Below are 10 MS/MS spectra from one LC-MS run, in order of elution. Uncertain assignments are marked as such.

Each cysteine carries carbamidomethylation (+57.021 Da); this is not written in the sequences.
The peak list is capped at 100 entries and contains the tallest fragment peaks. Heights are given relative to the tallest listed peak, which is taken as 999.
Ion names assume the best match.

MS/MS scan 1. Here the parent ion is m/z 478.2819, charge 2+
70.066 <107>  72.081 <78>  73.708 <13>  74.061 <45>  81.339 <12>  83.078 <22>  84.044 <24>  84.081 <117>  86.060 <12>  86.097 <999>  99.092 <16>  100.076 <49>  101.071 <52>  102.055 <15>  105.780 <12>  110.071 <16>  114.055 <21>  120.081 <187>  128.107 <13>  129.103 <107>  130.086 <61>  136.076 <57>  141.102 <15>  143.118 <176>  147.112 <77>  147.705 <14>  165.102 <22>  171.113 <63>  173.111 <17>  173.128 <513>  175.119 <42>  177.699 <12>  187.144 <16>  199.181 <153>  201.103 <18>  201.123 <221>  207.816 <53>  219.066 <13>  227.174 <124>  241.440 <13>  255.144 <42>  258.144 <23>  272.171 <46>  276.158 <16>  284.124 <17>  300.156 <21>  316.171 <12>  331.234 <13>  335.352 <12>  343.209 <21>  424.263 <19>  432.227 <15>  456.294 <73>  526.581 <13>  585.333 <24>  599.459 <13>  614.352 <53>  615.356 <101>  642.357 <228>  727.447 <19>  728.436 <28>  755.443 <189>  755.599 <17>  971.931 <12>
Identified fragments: 70.066 (imm. P), 84.044 (imm. E-H2O), 86.097 (imm. L/I), 102.055 (imm. E), 143.118 (LG-CO internal), 171.113 (LG internal), 173.128 (a2), 175.119 (y1), 199.181 (IL-CO internal), 201.123 (b2), 227.174 (IL internal), 255.144 (y2-NH3), 272.171 (y2), 300.156 (LGE internal), 343.209 (y3), 456.294 (y4), 585.333 (y5), 642.357 (y6), 755.443 (y7)
Best candidate: SILGELAPR [0.99]
PTMs: none; Monoisotopic mass: 954.5498 Da; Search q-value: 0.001; Protein: COMM domain containing 2 (COMMD2, H0ZMD9); Residues whose order the peaks leave open: S1-I2

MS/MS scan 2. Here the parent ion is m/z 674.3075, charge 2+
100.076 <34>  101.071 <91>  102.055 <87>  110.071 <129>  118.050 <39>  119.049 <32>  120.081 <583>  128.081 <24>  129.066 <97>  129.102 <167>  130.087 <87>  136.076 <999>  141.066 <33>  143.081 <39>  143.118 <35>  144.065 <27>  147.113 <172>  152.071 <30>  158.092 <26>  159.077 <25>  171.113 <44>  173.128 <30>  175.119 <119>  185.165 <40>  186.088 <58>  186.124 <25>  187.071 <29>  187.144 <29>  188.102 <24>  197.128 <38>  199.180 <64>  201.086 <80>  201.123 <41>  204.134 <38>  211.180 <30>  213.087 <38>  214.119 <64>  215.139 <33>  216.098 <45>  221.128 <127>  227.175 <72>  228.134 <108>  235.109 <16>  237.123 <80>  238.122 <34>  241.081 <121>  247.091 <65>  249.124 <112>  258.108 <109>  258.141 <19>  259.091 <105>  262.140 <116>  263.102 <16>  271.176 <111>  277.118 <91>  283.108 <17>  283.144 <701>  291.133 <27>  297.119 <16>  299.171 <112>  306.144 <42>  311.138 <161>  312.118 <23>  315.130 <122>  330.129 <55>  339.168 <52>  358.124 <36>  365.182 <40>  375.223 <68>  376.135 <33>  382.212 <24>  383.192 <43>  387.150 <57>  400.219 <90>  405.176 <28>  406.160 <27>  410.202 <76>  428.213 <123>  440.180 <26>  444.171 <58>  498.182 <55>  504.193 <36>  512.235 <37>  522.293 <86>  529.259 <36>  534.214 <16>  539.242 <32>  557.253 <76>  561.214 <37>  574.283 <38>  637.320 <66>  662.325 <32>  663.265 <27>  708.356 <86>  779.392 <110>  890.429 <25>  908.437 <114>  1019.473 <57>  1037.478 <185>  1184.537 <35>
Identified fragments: 102.055 (imm. E), 120.081 (imm. F), 129.102 (y1-H2O), 130.087 (y1-NH3), 136.076 (imm. Y), 143.081 (AA internal), 147.113 (y1), 159.077 (AD-CO internal), 187.071 (AD internal), 201.086 (EA internal), 235.109 (DF-CO internal), 241.081 (EE-H2O internal), 249.124 (FE-CO internal), 258.108 (AAD internal), 259.091 (EE internal), 262.140 (y2), 263.102 (DF internal), 277.118 (FE internal), 283.144 (a2), 311.138 (b2), 312.118 (EEA-H2O internal), 330.129 (EEA internal), 375.223 (y3), 387.150 (EAAD internal), 405.176 (AADF internal), 406.160 (FEE internal), 440.180 (b3), 522.293 (y4), 637.320 (y5), 708.356 (y6), 779.392 (y7), 890.429 (y8-H2O), 908.437 (y8), 1019.473 (y9-H2O), 1037.478 (y9), 1184.537 (y10)
Best candidate: YFEEAADFIDK [0.99]
PTMs: none; Monoisotopic mass: 1346.6030 Da; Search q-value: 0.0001; Protein: Dual specificity protein phosphatase (DUSP3, A0A674GWG9); Residues whose order the peaks leave open: none

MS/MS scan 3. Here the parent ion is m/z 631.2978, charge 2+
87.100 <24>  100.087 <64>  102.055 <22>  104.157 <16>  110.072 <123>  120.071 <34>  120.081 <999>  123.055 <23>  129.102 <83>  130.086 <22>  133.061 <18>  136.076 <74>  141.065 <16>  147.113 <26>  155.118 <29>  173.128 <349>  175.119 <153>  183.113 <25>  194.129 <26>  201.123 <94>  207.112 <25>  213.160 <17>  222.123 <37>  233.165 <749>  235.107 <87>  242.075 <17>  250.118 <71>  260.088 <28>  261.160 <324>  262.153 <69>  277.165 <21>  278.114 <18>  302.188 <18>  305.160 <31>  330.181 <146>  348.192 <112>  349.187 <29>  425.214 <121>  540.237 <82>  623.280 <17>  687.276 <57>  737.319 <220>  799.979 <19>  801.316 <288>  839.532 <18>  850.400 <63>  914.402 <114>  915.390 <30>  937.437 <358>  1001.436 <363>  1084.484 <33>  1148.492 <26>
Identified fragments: 120.081 (imm. F), 136.076 (imm. Y), 173.128 (SI-CO internal), 175.119 (y1), 183.113 (SI-H2O internal), 201.123 (SI internal), 207.112 (FS-CO internal), 233.165 (a2), 235.107 (FS internal), 261.160 (b2), 262.153 (y2), 330.181 (b3-H2O), 348.192 (b3), 425.214 (y3), 540.237 (y4), 623.280 (y5-CH4SO), 687.276 (y5), 737.319 (y6-CH4SO), 801.316 (y6), 850.400 (y7-CH4SO), 914.402 (y7), 937.437 (y8-CH4SO), 1001.436 (y8), 1148.492 (y9)
Best candidate: LFSINM(ox)DYSR [0.99]
PTMs: oxidation on M6; Monoisotopic mass: 1260.5809 Da; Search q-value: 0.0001; Residues whose order the peaks leave open: none

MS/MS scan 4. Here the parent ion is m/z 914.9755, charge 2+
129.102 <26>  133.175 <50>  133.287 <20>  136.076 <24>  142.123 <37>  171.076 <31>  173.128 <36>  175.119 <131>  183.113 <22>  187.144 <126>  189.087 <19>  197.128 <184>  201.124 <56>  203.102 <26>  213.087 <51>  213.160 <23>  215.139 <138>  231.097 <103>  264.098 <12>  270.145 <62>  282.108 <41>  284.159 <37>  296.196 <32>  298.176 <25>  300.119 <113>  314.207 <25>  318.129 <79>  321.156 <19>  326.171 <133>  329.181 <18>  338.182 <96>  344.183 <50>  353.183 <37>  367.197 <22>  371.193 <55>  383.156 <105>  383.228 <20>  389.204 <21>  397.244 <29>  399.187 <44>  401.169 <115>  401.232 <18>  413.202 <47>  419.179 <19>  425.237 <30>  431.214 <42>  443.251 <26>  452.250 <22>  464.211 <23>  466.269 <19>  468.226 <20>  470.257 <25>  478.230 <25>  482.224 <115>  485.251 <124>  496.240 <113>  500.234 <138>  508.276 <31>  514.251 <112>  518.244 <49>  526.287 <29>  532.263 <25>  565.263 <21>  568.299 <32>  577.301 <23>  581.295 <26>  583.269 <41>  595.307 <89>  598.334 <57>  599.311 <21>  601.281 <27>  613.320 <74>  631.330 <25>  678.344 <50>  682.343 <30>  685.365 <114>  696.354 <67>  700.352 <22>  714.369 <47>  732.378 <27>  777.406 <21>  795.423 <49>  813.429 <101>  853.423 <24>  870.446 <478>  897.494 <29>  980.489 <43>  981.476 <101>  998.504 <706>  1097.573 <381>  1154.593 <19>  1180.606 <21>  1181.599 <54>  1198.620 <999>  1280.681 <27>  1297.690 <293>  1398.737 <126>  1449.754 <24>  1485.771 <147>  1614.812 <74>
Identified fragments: 136.076 (imm. Y), 171.076 (ST-H2O internal), 173.128 (TV-CO internal), 175.119 (y1), 183.113 (TV-H2O internal), 187.144 (a2), 189.087 (ST internal), 197.128 (b2-H2O), 201.124 (TV internal), 203.102 (TE-CO internal), 213.087 (TE-H2O internal), 215.139 (b2), 231.097 (TE internal), 300.119 (TES-H2O internal), 318.129 (TES internal), 321.156 (y2-NH3), 326.171 (b3-H2O), 329.181 (TVQ internal), 338.182 (y2), 344.183 (b3), 389.204 (STVT internal), 413.202 (b4-H2O), 419.179 (TEST internal), 431.214 (b4), 468.226 (y3-NH3), 485.251 (y3), 514.251 (b5-H2O), 532.263 (b5), 598.334 (y4), 613.320 (b6-H2O), 631.330 (b6), 685.365 (y5), 714.369 (b7-H2O), 732.378 (b7), 813.429 (y6), 853.423 (y7-NH3), 870.446 (y7), 980.489 (y8-H2O), 981.476 (y8-NH3), 998.504 (y8), 1097.573 (y9), 1180.606 (y10-H2O), 1181.599 (y10-NH3), 1198.620 (y10), 1297.690 (y11), 1398.737 (y12), 1485.771 (y13), 1614.812 (y14)
Best candidate: ITESTVTVQGQSLFYR [0.99]
PTMs: none; Monoisotopic mass: 1827.9367 Da; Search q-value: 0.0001; Protein: Putative protein-lysine deacylase ABHD14B (ABHD14B, H0Z7K6); Residues whose order the peaks leave open: I1-T2

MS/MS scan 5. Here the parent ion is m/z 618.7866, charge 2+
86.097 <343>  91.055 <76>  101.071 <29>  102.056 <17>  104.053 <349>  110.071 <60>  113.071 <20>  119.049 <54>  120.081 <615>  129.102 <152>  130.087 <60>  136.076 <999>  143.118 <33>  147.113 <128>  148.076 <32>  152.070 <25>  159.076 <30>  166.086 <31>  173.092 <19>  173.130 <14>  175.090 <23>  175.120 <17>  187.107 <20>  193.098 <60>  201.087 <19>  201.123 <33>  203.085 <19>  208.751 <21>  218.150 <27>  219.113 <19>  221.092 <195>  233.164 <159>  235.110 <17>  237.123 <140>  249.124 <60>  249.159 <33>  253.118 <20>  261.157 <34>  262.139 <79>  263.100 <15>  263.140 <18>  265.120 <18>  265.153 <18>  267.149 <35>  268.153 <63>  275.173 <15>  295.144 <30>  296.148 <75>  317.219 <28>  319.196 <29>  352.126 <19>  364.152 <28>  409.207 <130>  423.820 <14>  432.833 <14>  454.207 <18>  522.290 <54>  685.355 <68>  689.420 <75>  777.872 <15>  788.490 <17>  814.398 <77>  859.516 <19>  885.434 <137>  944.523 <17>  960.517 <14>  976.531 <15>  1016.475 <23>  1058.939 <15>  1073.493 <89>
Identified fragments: 86.097 (imm. L/I), 102.056 (imm. E), 104.053 (imm. M), 120.081 (imm. F), 129.102 (y1-H2O), 130.087 (y1-NH3), 136.076 (imm. Y), 147.113 (y1), 173.092 (AE-CO internal), 175.090 (MA-CO internal), 193.098 (a2), 201.087 (AE internal), 203.085 (MA internal), 221.092 (b2), 233.164 (LF-CO internal), 261.157 (LF internal), 262.139 (y2), 263.100 (FD internal), 364.152 (AEY internal), 409.207 (y3), 522.290 (y4), 685.355 (y5), 814.398 (y6), 885.434 (y7), 1016.475 (y8), 1073.493 (y9)
Best candidate: YGMAEYLFDK [0.99]
PTMs: none; Monoisotopic mass: 1235.5533 Da; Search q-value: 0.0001; Protein: Ferritin (RAB3IL1, B5G472); Residues whose order the peaks leave open: none

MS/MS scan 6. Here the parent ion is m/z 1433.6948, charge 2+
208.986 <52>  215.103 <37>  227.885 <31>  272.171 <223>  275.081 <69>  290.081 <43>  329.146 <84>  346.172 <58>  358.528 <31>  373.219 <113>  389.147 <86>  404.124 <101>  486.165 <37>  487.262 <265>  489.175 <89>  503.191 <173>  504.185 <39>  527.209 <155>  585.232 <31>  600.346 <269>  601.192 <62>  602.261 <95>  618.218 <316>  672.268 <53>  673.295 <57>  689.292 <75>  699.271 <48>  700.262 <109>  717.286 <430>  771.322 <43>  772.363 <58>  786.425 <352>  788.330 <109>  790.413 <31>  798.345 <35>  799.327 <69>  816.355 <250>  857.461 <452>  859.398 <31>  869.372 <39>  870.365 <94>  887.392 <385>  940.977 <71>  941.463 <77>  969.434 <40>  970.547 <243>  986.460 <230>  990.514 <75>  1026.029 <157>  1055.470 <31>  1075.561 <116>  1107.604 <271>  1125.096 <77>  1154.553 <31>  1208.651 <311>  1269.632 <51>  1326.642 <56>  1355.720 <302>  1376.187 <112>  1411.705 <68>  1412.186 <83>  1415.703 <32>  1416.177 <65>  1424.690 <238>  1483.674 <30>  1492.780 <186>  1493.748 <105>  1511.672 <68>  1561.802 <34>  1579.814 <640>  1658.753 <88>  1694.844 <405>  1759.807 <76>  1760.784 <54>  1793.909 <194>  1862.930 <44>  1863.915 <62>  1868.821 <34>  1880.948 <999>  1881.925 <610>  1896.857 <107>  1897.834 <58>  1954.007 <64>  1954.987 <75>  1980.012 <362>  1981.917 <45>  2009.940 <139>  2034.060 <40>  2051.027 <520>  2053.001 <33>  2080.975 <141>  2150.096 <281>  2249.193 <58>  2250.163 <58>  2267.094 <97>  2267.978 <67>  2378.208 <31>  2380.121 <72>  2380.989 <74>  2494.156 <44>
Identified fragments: 215.103 (b2), 272.171 (y2), 275.081 (NC internal), 290.081 (CE internal), 329.146 (b3), 373.219 (y3), 389.147 (CEV internal), 404.124 (NCE internal), 487.262 (y4), 489.175 (b4), 503.191 (VNCE internal), 600.346 (y5), 601.192 (b5-NH3), 618.218 (b5), 689.292 (a6), 699.271 (b6-H2O), 700.262 (b6-NH3), 717.286 (b6), 786.425 (y6), 790.413 (y13++), 798.345 (b7-H2O), 799.327 (b7-NH3), 816.355 (b7), 857.461 (y7), 859.398 (a8), 870.365 (b8-NH3), 887.392 (b8), 940.977 (y16++), 969.434 (b9-NH3), 970.547 (y8), 986.460 (b9), 990.514 (y17++), 1026.029 (y18++), 1075.561 (y19++), 1107.604 (y9), 1125.096 (y20++), 1154.553 (b11-H2O), 1208.651 (y10), 1269.632 (y22++), 1326.642 (y23++), 1355.720 (y11), 1376.187 (y24++), 1424.690 (prec-H2O++), 1492.780 (y12), 1511.672 (b14), 1561.802 (y13-H2O), 1579.814 (y13), 1658.753 (b15), 1694.844 (y14), 1759.807 (b16), 1793.909 (y15), 1862.930 (y16-H2O), 1863.915 (y16-NH3), 1880.948 (y16), 1896.857 (b17), 1980.012 (y17), 2009.940 (b18), 2051.027 (y18), 2080.975 (b19), 2150.096 (y19), 2249.193 (y20), 2378.208 (y21), 2380.121 (b21)
Best candidate: DVNCEVVAVSVDSHFTHLAWINTPR [0.99]
PTMs: only the fixed ones; Monoisotopic mass: 2865.3868 Da; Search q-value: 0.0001; Protein: Thioredoxin-dependent peroxide reductase, mitochondrial (SFXN4, H0ZLJ2); Residues whose order the peaks leave open: P24-R25

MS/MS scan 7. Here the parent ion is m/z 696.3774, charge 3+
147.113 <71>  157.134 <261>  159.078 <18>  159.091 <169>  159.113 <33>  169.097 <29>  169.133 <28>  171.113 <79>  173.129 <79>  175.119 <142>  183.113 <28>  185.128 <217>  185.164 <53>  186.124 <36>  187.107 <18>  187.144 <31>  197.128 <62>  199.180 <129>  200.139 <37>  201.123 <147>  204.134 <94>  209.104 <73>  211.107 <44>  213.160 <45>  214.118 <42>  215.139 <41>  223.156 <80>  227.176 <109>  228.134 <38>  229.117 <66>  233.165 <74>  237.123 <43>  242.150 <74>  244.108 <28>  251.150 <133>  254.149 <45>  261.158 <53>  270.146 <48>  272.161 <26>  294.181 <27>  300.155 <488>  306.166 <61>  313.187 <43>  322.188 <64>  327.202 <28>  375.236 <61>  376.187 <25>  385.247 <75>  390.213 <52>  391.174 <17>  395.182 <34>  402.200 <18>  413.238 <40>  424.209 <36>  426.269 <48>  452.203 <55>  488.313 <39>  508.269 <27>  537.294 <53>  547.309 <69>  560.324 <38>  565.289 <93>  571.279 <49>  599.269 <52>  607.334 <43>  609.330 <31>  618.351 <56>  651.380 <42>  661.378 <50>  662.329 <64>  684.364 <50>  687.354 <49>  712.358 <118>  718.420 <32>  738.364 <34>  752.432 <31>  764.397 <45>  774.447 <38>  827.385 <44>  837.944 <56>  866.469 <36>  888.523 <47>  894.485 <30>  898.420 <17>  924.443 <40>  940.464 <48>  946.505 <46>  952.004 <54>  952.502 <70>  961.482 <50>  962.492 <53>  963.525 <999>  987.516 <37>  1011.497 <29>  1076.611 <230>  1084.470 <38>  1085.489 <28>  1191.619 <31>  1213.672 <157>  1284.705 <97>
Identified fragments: 157.134 (a2), 159.091 (imm. W), 173.129 (TV-CO internal), 175.119 (y1), 183.113 (TV-H2O internal), 185.128 (b2), 187.144 (IT-CO internal), 197.128 (IT-H2O internal), 201.123 (TV internal), 209.104 (AH internal), 215.139 (IT internal), 223.156 (HL-CO internal), 229.117 (DL internal), 233.165 (LF-CO internal), 244.108 (GW internal), 251.150 (HL internal), 261.158 (LF internal), 272.161 (a3), 300.155 (b3), 322.188 (AHL internal), 375.236 (y3), 376.187 (DLF internal), 385.247 (a4), 391.174 (FGW internal), 395.182 (WAH internal), 413.238 (b4), 452.203 (GWAH internal), 488.313 (y4), 508.269 (WAHL internal), 607.334 (y10++), 651.380 (y5), 752.432 (y6), 764.397 (y13++), 837.944 (y14++), 866.469 (y7), 894.485 (y15++), 946.505 (y8-NH3), 952.004 (y16++), 952.502 (y16++ iso1), 963.525 (y8), 987.516 (y17++), 1011.497 (b9), 1076.611 (y9), 1213.672 (y10), 1284.705 (y11)
Best candidate: LADLFGWAHLPNTYITVR [0.99]
PTMs: none; Monoisotopic mass: 2086.1000 Da; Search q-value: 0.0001; Protein: Adducin 3 (ADD3, A0A674GVA5); Residues whose order the peaks leave open: G6-W7, T16-V17

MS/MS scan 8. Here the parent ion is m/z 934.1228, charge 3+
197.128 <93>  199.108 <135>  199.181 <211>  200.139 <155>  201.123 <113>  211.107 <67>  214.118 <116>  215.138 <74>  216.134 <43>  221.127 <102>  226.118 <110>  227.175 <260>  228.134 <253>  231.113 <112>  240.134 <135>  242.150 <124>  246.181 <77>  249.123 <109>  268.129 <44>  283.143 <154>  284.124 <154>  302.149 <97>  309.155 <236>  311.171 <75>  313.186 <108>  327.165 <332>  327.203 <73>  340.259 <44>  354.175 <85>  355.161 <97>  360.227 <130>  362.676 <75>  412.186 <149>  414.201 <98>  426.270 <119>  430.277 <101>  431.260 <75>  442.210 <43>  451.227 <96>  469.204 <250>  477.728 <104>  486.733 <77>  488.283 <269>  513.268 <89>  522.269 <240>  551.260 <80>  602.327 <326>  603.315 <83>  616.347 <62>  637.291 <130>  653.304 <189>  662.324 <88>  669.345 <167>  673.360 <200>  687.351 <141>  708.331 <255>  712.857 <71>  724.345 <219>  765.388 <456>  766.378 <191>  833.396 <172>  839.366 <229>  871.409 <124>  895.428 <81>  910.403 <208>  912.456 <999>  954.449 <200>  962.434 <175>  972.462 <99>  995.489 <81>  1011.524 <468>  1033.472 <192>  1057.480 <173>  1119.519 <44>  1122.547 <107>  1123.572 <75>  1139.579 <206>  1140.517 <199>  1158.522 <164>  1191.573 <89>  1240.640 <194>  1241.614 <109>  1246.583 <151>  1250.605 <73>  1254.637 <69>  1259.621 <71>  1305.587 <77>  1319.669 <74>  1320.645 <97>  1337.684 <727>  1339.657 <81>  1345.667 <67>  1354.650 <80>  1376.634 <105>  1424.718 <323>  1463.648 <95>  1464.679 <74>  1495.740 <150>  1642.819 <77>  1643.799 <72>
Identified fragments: 199.181 (a2), 227.175 (b2), 240.134 (y5++), 687.351 (y7), 1122.547 (b10-NH3), 1139.579 (b10), 1240.640 (b11), 1319.669 (b12-H2O), 1320.645 (b12-NH3), 1337.684 (b12), 1376.634 (y13), 1424.718 (b13), 1463.648 (y14)
Best candidate: ILQMMPQLSPTPSM(ox)M(ox)PSPNAHAGGFK [0.30]; else DTADGTFLVRDASTKM(ox)HGDYTLTLR [0.15]; else none of these [0.55]
The evidence is split between these peptides.

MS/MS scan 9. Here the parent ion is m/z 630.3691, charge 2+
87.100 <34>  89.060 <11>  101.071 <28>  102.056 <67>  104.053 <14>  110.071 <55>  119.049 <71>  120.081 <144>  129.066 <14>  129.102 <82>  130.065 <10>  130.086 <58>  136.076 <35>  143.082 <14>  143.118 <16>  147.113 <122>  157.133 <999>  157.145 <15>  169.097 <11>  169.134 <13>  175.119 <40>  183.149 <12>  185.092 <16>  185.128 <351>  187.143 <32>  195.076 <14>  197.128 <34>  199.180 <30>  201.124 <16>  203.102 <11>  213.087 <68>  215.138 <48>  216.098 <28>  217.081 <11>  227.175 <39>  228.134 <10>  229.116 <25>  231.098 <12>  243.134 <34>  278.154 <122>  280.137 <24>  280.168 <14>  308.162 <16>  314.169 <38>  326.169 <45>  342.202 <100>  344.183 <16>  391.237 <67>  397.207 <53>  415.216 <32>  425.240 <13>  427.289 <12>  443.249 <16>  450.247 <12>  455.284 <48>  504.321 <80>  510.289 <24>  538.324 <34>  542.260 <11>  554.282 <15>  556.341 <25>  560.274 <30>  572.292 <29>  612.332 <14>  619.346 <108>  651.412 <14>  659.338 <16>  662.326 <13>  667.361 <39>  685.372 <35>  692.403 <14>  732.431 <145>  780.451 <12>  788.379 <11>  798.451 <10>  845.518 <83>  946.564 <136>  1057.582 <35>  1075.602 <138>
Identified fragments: 102.056 (imm. E), 104.053 (imm. M), 129.102 (y1-H2O), 130.086 (y1-NH3), 147.113 (y1), 157.133 (a2), 185.128 (b2), 187.143 (TL-CO internal), 197.128 (TL-H2O internal), 199.180 (LL-CO internal), 201.124 (LD-CO internal), 203.102 (ET-CO internal), 213.087 (ET-H2O internal), 215.138 (TL internal), 227.175 (LL internal), 229.116 (LD internal), 231.098 (ET internal), 243.134 (IE internal), 278.154 (y2), 314.169 (b3), 326.169 (IET-H2O internal), 342.202 (LLD internal), 344.183 (IET internal), 391.237 (y3), 397.207 (b4-H2O), 415.216 (b4), 443.249 (TLLD internal), 455.284 (LLDL internal), 504.321 (y4), 510.289 (b5-H2O), 619.346 (y5), 732.431 (y6), 845.518 (y7), 946.564 (y8), 1075.602 (y9)
Best candidate: AIETLLDLIMK [0.99]
PTMs: none; Monoisotopic mass: 1258.7207 Da; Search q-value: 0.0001; Protein: small monomeric GTPase (RAB27A, A0A674GLG5); Residues whose order the peaks leave open: A1-I2

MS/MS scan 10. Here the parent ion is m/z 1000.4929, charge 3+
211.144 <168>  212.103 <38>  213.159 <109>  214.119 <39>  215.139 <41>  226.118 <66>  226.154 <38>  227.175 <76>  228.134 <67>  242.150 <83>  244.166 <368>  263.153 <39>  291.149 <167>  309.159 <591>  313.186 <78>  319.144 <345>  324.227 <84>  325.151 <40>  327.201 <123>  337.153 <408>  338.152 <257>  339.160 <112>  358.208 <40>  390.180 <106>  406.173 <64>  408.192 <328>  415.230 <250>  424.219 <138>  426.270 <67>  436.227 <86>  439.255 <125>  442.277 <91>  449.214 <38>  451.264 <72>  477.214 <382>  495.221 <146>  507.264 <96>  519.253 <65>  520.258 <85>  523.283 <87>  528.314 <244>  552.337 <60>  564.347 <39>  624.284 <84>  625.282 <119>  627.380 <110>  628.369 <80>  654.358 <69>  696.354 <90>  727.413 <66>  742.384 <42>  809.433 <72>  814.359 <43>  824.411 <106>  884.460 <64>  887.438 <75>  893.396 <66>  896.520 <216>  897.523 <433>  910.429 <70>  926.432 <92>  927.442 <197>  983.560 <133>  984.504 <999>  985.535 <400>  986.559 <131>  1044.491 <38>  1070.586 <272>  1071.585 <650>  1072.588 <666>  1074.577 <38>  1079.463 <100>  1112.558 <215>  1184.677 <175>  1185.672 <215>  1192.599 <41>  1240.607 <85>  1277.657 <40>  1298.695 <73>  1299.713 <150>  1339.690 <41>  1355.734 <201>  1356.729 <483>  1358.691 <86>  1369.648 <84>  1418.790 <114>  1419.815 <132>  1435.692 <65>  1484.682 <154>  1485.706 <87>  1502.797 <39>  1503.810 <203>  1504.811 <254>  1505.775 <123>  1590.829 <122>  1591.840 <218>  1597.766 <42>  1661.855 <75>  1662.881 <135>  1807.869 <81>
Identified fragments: 451.264 (y3), 564.347 (y4), 727.413 (y5), 887.438 (y6), 984.504 (y7), 1079.463 (b9), 1112.558 (y8), 1240.607 (y9), 1369.648 (y10), 1484.682 (y11), 1597.766 (y12), 1807.869 (y14)
Best candidate: WDADYDTLVLPLLDEQQPCYLLYR [0.90]
PTMs: only the fixed ones; Monoisotopic mass: 2998.4423 Da; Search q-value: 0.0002; Protein: Twinfilin actin binding protein 2 (TWF2, H0Z6S4); Residues whose order the peaks leave open: W1-V9, P11-L12, L22-R24

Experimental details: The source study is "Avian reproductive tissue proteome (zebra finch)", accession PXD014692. Sample organism: Taeniopygia guttata. The study characterises the germline-restricted chromosome (GRC) of the zebra finch and tests whether GRC-linked gene paralogs are translated. Testes from seven males and ovaries from two females were analysed by gel-fractionated shotgun proteomics, searching for peptides specific to GRC-linked versus autosomal paralogs. Recorded for this sample: run type: fraction series; extract: RIPA buffer protein extract, SDS-PAGE in-gel tryptic digest. Digestion of the proteins employed trypsin. The fragmentation method was HCD, and the measurements were made on Q Exactive.